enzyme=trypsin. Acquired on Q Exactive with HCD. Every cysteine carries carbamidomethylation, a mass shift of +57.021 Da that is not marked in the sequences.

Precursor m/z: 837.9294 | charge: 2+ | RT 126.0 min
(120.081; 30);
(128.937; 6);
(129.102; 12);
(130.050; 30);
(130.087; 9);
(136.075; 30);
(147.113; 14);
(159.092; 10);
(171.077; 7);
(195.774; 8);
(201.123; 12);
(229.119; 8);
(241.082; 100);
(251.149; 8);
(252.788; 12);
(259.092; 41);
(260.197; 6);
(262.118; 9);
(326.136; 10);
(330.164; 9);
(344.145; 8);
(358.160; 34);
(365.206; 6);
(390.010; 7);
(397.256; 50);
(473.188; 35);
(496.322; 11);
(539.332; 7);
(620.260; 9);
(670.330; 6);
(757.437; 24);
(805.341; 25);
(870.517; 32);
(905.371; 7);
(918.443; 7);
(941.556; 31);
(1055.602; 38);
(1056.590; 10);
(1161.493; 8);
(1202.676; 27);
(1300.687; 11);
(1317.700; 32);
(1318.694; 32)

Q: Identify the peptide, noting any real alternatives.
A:
1. [+42.0106]-SEVDFNALNFVHLK | 99%

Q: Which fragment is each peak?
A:
- b2-H2O, 241.082
- y3, 397.256
- b2, 259.092
- y9, 1055.602
- b4, 473.188
- b3, 358.160
- y7, 870.517
- y11 M+1, 1318.694
- y11, 1317.700
- y8, 941.556
- b1, 130.050
- Imm-F, 120.081
- y10, 1202.676
- b7, 805.341
- y6, 757.437
- y1, 147.113
- y1-H2O, 129.102
- int. EV-CO, 201.123
- y11-NH3, 1300.687
- y4, 496.322
- int. EVD-H2O, 326.136
- b5, 620.260
- a3, 330.164
- y1-NH3, 130.087
- int. FN, 262.118
- int. HL, 251.149
- int. EV, 229.119
- int. EVD, 344.145
- y2, 260.197

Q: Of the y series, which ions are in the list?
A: y1, y2, y3, y4, y6, y7, y8, y9, y10 and y11.

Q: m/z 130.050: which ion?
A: Peak m/z 130.050 -> b1: the first residue (S), charge 1+.